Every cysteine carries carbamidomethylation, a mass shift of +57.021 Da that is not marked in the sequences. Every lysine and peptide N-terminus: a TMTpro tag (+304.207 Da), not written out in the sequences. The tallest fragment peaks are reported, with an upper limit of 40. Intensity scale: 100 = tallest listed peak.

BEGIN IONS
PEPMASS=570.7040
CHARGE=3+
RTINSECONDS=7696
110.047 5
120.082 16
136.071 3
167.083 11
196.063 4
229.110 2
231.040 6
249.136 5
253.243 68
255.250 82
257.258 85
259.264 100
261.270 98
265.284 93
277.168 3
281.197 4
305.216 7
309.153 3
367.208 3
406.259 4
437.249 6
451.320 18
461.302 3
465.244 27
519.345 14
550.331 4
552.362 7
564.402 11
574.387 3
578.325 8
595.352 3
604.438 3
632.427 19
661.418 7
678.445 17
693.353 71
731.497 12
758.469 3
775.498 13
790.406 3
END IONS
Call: TLIVLTNVTK, probability 0.90
Precursor mass error: -2.7 ppm; Bond coverage: 6 of 9; Observed mass: 1709.090 Da; Order not shown by the fragments: L5-V8
Assigned peaks:
| m/z | ion |
|---|---|
| 305.22 | cleaved tag |
| 406.26 | b1 |
| 451.32 | y1 |
| 519.35 | b2 |
| 552.36 | y2 |
| 604.44 | a3 |
| 632.43 | b3 |
| 731.50 | b4 |
Another precursor seems to contribute: CLDPFPNLK [z=3] - y2 564.40, b2 578.33, y3 678.45, b3 693.35, y4 775.50, b4 790.41

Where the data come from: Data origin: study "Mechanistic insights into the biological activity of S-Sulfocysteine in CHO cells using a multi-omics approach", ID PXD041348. Organism: Cricetulus griseus. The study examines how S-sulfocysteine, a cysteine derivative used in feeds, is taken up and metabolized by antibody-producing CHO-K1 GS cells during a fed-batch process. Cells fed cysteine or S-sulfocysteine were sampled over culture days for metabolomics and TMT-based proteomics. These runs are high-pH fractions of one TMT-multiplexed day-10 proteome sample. Sample details: run type: fraction series; strain: CHO-K1 GS; material: cells; extract: tryptic peptides, high pH reversed-phase fraction; fraction: fraction 4. Proteolysis was carried out with trypsin. The instrument was timsTOF Pro.